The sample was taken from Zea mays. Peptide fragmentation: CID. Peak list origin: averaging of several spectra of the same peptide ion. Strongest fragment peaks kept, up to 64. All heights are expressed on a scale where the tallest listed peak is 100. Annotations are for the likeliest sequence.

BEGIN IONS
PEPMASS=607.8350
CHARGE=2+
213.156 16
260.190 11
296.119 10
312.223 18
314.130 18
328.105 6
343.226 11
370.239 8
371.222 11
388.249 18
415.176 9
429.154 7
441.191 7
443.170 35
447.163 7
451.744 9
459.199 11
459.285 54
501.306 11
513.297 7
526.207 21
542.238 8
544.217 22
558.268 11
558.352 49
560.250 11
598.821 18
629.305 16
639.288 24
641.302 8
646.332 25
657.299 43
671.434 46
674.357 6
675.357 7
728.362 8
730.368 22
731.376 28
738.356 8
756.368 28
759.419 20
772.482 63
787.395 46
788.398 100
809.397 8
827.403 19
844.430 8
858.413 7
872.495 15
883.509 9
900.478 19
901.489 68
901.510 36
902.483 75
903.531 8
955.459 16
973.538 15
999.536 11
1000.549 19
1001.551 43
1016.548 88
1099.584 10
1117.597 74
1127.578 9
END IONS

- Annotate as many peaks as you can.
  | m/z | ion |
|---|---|
| 260.190 | y2 +IK |
| 388.249 | y3 +Q |
| 459.285 | y4 +A |
| 558.352 | y5 +V |
| 671.434 | y6 +L |
| 772.482 | y7 +T |
| 1016.548 | y9 +DE |
| 1117.597 | y10 +T |
| 314.130 | b3 +PTD |
| 443.170 | b4 +E |
| 544.217 | b5 +T |
| 657.299 | b6 +L |
| 756.368 | b7 +V |
| 827.403 | b8 +A |
| 955.459 | b9 +Q |
| 370.239 | y3-H2O |
| 371.222 | y3-NH3 |
| 883.509 | y8-H2O |
| 1099.584 | y10-H2O |
| 296.119 | b3-H2O |
| 526.207 | b5-H2O |
| 639.288 | b6-H2O |
| 738.356 | b7-H2O |
| 809.397 | b8-H2O |
| 415.176 | a4 |
| 629.305 | a6 |
| 728.362 | a7 |
| 598.821 | precursor-H2O++ |
| 213.156 | int. LV |
| 447.163 | int. TDET |
| 459.199 | int. DETL |

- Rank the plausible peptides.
  PTDETLVAQIK
Posterior probability: 0.99